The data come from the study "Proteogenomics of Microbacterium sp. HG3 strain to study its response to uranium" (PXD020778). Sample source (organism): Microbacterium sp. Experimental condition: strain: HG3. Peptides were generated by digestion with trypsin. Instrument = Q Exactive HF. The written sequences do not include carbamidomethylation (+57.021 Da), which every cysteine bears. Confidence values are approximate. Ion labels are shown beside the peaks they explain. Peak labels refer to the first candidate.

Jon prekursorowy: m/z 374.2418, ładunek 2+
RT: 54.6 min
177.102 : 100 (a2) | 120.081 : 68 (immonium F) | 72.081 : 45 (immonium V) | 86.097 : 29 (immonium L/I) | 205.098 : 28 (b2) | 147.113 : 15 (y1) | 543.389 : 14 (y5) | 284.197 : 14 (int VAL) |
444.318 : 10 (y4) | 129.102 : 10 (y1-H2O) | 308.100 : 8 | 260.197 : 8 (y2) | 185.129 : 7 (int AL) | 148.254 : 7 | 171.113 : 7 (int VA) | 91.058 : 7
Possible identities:
1) GFVALIK 99%
Chemical formula: C37H62N8O8
Calculated mass: 746.4691 Da
Share of listed intensity explained: 94%
Observed mass: 746.469 Da
Order taken from the database: G1-F2, A4-L5